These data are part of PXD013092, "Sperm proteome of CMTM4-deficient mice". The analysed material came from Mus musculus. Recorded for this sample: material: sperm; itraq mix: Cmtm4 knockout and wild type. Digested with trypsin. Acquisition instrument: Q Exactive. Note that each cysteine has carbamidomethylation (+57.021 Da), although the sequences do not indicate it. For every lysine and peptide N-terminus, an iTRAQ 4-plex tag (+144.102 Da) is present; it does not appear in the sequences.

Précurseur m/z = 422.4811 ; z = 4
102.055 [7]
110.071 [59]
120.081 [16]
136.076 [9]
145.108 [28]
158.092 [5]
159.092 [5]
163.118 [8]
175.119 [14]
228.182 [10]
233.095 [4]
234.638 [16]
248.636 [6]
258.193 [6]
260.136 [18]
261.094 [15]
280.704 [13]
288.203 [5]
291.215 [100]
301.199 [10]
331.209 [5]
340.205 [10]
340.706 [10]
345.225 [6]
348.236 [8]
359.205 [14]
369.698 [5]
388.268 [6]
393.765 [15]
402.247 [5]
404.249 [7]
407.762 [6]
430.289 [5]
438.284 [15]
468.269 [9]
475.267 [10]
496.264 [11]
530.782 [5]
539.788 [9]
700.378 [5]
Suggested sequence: DVHLEMEEIRK [0.99]
Modifications: only the fixed ones; Elemental formula: C67[13C]6H123N19[15N]2O22S; Precursor mass error: -3.6 ppm; Bonds covered: 8 of 10; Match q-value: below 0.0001; Source protein: Solute carrier family 2, facilitated glucose transporter member 5 (Slc2a5, Q9WV38); Measured neutral mass: 1685.895 Da; Order taken from the database: M6-E7, I9-R10
Fragment assignments:
  102.055 imm(E)
  110.071 imm(H)
  145.108 tag ion
  248.636 b3²⁺
  260.136 b1
  280.704 y3²⁺
  291.215 y1
  331.209 a2
  345.225 y4²⁺
  359.205 b2
  369.698 b5²⁺
  430.289 y2-NH3
  468.269 a3
  475.267 y6²⁺
  496.264 b3
  530.782 y7-H2O²⁺
  539.788 y7²⁺